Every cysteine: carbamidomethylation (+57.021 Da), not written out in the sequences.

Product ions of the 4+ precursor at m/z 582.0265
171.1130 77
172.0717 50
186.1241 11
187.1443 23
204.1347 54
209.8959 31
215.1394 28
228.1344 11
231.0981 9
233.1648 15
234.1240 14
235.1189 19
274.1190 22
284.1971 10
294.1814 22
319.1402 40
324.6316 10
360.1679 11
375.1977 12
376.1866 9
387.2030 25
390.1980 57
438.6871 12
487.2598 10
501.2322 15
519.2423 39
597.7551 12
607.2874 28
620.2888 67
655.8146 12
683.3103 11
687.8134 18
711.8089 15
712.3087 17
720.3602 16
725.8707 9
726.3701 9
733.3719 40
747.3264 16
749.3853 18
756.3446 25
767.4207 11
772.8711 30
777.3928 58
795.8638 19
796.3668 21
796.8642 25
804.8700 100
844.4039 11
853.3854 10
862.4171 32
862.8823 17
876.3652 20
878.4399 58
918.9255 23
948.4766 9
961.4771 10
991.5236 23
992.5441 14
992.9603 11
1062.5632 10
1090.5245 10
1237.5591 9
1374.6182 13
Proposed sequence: GIGNFLDPHHM(ox)EVELTEGEGK (99%)
Modifications: oxidation on M11
Chemical formula: C100H153N27O35S
Calculated mass: 2324.0743 Da
Error: +1.1 ppm
Matched intensity: 63%
Backbone bonds with an ion: 15 of 20
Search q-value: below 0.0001
Species: Cupriavidus necator
Precursor neutral mass: 2324.077 Da
Order taken from the database: G1-I2, N4-F5, L6-D7, G18-E19, G20-K21
Peak identities: b2 = 171.1130 | int(GN) = 172.0717 | y2-H2O = 186.1241 | int(LT-CO) = 187.1443 | y2 = 204.1347 | int(LT) = 215.1394 | b3 = 228.1344 | int(TE) = 231.0981 | int(PH) = 235.1189 | int(GNF) = 319.1402 | int(FLD) = 376.1866 | y4 = 390.1980 | y5-H2O = 501.2322 | y5 = 519.2423 | y6 = 620.2888 | y12-CH4SO++ = 655.8146 | y12++ = 687.8134 | y7 = 733.3719 | int(PHHM(ox)EV) = 747.3264 | y13++ = 756.3446 | y14-CH4SO++ = 772.8711 | y14-H2O++ = 795.8638 | y14-H2O++ isotope = 796.3668 | b14++ = 796.8642 | y14++ = 804.8700 | y8-H2O = 844.4039 | y15-H2O++ = 853.3854 | y8 = 862.4171 | y16++ = 918.9255 | y9 = 961.4771 | y10 = 1090.5245 | y11 = 1237.5591 | y12 = 1374.6182

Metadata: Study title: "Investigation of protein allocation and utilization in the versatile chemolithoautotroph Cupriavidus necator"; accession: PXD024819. Species sampled: Cupriavidus necator H16. Sample details: strain: H16 (DSM 428); genome: GCA_000009285.2; material: whole cells; setting: chemostat steady state; medium: minimal medium, ammonium limitation (fructose carbon source); dilution rate: 0.25 per hour. Proteins were proteolysed with trypsin. Instrument: Q Exactive HF (fragmentation by HCD).